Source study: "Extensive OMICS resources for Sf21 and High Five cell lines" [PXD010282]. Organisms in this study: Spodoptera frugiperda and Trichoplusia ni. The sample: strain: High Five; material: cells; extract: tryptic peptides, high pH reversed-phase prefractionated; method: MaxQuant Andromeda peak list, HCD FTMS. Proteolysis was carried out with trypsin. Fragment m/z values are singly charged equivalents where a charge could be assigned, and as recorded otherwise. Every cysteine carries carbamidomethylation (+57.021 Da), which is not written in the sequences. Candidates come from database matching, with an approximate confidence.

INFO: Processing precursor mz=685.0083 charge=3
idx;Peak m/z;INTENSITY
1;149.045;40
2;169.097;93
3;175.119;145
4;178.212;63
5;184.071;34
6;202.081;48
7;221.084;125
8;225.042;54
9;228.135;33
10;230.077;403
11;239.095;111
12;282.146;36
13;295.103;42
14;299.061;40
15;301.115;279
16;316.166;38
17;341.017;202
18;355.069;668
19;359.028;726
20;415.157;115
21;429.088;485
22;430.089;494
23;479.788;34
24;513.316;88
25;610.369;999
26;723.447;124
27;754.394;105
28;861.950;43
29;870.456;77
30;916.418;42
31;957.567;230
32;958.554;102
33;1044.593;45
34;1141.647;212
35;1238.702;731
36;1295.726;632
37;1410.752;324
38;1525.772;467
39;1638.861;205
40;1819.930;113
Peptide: NDANIDN(+0.98)GPPSPHLPPLQR
Chance of being right: 98%
Elemental formula: C88H137N27O30 | Share of listed intensity explained: 59% | Bonds covered: 14 of 18 | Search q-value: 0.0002 | Residues the ladder does not order: N1-D2, P12-H13, P16-Q18
Marked peaks: {"175.119": "y1", "202.081": "a2", "228.135": "int. NI", "230.077": "b2", "282.146": "int. PPS", "301.115": "b3", "415.157": "b4", "513.316": "y4", "610.369": "y5", "723.447": "y6", "754.394": "y14-H2O++", "957.567": "y8", "1044.593": "y9", "1141.647": "y10", "1238.702": "y11", "1295.726": "y12", "1410.752": "y13", "1525.772": "y14", "1638.861": "y15"}